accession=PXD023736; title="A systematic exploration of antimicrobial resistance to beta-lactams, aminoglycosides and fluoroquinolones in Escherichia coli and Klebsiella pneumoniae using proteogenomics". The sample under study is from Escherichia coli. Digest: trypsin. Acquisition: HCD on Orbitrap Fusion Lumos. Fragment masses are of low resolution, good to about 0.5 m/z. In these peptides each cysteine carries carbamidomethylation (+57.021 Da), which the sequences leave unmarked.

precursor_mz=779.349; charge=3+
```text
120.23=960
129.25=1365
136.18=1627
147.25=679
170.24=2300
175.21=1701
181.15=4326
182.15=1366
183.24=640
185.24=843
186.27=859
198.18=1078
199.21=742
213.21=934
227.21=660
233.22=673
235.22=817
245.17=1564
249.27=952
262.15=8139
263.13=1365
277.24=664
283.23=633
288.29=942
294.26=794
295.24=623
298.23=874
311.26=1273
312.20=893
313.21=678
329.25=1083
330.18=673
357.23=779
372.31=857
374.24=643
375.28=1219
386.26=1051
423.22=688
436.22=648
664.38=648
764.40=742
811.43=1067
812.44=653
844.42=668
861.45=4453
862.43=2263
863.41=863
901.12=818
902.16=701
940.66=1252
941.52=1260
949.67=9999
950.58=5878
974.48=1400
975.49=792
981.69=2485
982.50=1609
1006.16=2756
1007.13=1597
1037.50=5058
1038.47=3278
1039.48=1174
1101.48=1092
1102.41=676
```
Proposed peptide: NM(+15.99)LPSLYREDPEFYENM(+15.99)R (90%)
Mods: oxidation on M2 and oxidation on M17 | Explained intensity: 29% | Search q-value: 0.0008 | Source protein: Inducible lysine decarboxylase (cadA, P0A9H4) | Neutral mass: 2335.025 Da | Stretches of unproven order: N1-M2, P4-D10, P11-Y14, N16-M17
Fragment ions:
120.23,Imm-F
136.18,Imm-Y
175.21,y1
245.17,b2-NH3
262.15,b2
283.23,y4 2+
357.23,b3-H2O
375.28,b3
436.22,y3
664.38,y10-H2O 2+
974.48,b8-NH3
975.49,b8-NH3 isotope
981.69,y15 2+
1037.50,y16 2+
1101.48,y8
1102.41,y8 isotope